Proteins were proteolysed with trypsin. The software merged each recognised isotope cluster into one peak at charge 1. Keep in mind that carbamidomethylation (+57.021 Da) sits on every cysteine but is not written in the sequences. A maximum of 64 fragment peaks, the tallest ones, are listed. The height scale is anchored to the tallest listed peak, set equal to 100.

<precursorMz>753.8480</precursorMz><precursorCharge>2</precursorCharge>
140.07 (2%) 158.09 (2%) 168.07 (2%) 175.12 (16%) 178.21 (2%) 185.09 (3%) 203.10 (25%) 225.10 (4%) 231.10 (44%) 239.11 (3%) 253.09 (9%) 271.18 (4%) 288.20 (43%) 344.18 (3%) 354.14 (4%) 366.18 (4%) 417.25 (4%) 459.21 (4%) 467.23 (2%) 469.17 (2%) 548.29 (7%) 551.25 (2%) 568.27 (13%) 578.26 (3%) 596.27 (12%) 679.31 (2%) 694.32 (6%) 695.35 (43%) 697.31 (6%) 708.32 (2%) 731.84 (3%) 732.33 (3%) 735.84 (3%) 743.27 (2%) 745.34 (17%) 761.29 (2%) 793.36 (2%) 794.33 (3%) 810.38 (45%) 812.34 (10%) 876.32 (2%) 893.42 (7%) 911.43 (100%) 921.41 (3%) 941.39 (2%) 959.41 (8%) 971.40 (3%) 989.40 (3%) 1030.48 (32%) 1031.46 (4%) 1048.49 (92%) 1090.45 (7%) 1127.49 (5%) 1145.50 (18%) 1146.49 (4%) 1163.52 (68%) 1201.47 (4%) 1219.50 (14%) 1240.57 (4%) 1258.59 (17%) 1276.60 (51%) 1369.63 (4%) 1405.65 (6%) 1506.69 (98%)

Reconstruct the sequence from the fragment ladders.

The precursor has m/z 753.8480 and charge 2+, which gives a neutral mass of 1505.681 Da.

y series, read from the C-terminus, starting from water plus a proton (19.018):
y1 175.12: +156.10 = R
y2 288.20: +113.08 = L/I
y3 417.25: +129.05 = E
y4 548.29: +131.04 = M
y5 695.35: +147.06 = F
y6 810.38: +115.03 = D
y7 911.43: +101.05 = T
y8 1048.49: +137.06 = H
y9 1163.52: +115.03 = D
y10 1276.60: +113.08 = L/I
y11 1405.65: +129.05 = E
Beyond the last y ion, up to the whole peptide (MH+): 101.04 = T

From a start of one proton (1.007), the b ions read from the N-terminal end:
b2 231.10: +230.09 = tentatively E + T, or M + V, order unknown
b3 344.18: +113.08 = L/I
b4 459.21: +115.03 = D
b5 596.27: +137.06 = H
b6 697.31: +101.04 = T
b7 812.34: +115.03 = D
b8 959.41: +147.07 = F
b9 1090.45: +131.04 = M
b10 1219.50: +129.05 = E
From the last b ion to the whole peptide (MH+ - H2O): 269.18 = tentatively L/I + R, order unknown

TELDHTDFMEIR is the matched peptide, and its calculated mass is 1505.682 Da. The masses do not tell L from I, so that choice is not read from the ladders.

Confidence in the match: 99%
Explained peaks: 175.12: y1, 288.20: y2, 417.25: y3, 548.29: y4, 695.35: y5, 810.38: y6, 911.43: y7, 1048.49: y8, 1163.52: y9, 1276.60: y10, 1405.65: y11, 231.10: b2, 344.18: b3, 459.21: b4, 596.27: b5, 697.31: b6, 812.34: b7, 959.41: b8, 1090.45: b9, 1219.50: b10, 158.09: y1-NH3, 271.18: y2-NH3, 793.36: y6-NH3, 893.42: y7-H2O, 1030.48: y8-H2O, 1031.46: y8-NH3, 1145.50: y9-H2O, 1146.49: y9-NH3, 1258.59: y10-H2O, 694.32: y11-H2O^2+, 578.26: b5-H2O, 679.31: b6-H2O, 794.33: b7-H2O, 941.39: b8-H2O, 203.10: a2, 568.27: a5, 1506.69: precursor, 225.10: internal DH-CO, 239.11: internal HT, 253.09: internal DH, 354.14: internal DHT, 366.18: internal LDH, 467.23: internal LDHT, 469.17: internal DHTD